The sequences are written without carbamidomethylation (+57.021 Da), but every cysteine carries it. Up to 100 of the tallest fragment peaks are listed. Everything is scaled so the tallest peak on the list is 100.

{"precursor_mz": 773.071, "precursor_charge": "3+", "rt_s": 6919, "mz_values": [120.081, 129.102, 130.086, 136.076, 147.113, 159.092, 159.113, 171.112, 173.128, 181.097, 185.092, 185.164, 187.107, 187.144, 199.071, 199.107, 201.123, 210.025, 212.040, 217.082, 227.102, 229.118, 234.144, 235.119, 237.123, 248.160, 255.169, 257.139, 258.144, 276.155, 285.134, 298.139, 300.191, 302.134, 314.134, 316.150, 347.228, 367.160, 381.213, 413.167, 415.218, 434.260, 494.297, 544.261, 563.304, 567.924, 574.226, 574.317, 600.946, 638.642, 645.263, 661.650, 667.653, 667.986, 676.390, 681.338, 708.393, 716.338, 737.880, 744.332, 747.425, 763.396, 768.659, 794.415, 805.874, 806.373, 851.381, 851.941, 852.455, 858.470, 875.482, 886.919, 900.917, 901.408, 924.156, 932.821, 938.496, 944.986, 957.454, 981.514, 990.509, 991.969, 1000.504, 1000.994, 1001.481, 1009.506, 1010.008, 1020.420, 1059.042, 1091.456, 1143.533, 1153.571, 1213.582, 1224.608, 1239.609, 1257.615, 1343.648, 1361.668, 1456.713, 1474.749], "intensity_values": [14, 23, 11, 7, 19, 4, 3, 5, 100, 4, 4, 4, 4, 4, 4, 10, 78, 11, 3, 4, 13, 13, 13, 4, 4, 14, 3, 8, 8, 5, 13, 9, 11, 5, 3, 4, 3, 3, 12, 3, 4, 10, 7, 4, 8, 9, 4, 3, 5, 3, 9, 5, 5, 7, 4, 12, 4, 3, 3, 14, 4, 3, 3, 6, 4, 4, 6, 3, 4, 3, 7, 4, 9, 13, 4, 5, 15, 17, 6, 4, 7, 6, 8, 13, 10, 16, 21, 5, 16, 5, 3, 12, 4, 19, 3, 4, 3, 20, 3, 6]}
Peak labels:
  147.113 y1 +K
  248.160 y2 +T
  347.228 y3 +V
  434.260 y4 +S
  563.304 y5 +E
  676.390 y6 +I
  747.425 y7 +A
  875.482 y8 +Q
  990.509 y9 +D
  1153.571 y10 +Y
  1224.608 y11 +A
  1361.668 y12 +H
  681.338 y12^2+
  1474.749 y13 +L
  737.880 y13^2+
  794.415 y14^2+ +L
  851.941 y15^2+ +D
  944.986 y17^2+ +SV
  1009.506 y18^2+ +E
  1059.042 y19^2+ +V
  201.123 b2 +SL
  300.191 b3 +V
  129.102 y1-H2O
  130.086 y1-NH3
  1343.648 y12-H2O
  1000.504 y18-H2O^2+
  1000.994 y18-NH3^2+
  173.128 a2
  159.113 int(SV-CO)
  187.107 int(SV)
  199.071 int(ES-H2O)
  217.082 int(ES)
  229.118 int(VE)
  298.139 int(VES-H2O)
  302.134 int(SVD)
  316.150 int(VES)
  415.218 int(VESV)
  136.076 immonium Y
  1010.008 y18^2+ 13C
First choice: SLVESVDLLHAYDQAIESVTK
Match probability: 0.99
Not ruled out: n/a
Molecular formula: C102H165N25O36
Calculated monoisotopic mass: 2316.1849 Da
Matched intensity: 59%
Bond coverage: 18 of 20
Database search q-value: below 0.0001
Protein: E3 SUMO-protein ligase RanBP2-like (LOC113492734, A0A7E5VD10)
Location: 250-270
Protein's organism: Trichoplusia ni
Measured neutral mass: 2316.191 Da

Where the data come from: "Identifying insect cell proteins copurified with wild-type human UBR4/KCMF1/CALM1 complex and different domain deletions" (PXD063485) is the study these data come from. Material from Trichoplusia ni was analysed. Sample conditions: strain: High Five cells; material: purified recombinant human UBR4/KCMF1/CALM1 complex with copurified insect proteins; extract: HisTrap affinity and size-exclusion purification. Peptides were generated by digestion with trypsin. The peptide ions were fragmented by HCD; the mass spectrometer was Orbitrap Exploris 480.